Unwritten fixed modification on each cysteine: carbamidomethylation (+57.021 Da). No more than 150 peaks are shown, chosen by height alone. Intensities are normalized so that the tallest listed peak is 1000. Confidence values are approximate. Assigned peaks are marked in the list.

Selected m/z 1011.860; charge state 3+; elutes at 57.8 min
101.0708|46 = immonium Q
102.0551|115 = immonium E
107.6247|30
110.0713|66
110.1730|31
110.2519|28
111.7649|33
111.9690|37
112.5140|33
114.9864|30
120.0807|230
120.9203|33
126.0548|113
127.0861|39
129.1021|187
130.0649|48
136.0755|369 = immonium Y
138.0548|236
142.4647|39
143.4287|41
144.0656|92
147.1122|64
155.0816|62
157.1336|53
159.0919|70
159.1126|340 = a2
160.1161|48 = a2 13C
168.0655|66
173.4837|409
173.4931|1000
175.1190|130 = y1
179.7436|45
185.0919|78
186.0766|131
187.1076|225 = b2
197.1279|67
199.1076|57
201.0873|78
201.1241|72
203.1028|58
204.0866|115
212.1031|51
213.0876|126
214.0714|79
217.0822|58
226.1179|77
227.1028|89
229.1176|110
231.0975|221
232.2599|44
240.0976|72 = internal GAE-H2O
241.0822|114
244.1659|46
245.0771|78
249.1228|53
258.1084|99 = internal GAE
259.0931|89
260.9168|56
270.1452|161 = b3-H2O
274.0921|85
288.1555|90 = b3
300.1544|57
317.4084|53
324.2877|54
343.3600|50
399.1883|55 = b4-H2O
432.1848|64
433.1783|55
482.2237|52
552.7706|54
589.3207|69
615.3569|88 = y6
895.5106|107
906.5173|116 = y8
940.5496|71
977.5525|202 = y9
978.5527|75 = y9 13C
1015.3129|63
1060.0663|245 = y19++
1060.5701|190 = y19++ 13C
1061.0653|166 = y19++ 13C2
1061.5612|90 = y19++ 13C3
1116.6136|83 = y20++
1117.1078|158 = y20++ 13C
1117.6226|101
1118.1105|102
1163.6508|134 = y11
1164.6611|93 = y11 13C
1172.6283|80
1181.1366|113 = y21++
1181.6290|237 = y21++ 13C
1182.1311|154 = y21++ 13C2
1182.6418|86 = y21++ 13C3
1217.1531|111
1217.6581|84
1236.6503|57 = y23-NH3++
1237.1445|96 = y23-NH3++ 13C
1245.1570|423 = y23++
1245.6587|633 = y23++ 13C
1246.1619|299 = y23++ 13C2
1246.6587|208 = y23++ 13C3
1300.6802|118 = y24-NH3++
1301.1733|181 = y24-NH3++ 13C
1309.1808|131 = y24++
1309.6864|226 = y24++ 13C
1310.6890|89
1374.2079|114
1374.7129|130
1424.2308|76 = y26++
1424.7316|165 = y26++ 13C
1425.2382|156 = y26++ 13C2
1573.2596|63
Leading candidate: SVTEQGAELSNEERNLLSVAYKNVVGAR
Certainty: 90%
Theoretical neutral mass: 3032.5527 Da
Matched intensity: 50%
Bond coverage: 12 of 27
From protein: 14-3-3 protein zeta/delta (YWHAZ, P63104)
Protein positions: 28-55
Organism: Homo sapiens
Residues the ladder does not order: S1-V2, G6-A7, S10-L17, S18-V19, Y21-K22, N23-A27

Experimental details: The origin of the sample is Homo sapiens. Experimental condition: strain: SH-SY5Y; material: conditioned culture medium (secretome); genotype: wild type; medium: serum-free RPMI. The proteins were cleaved with trypsin. Instrument: Orbitrap Fusion; fragmentation: HCD.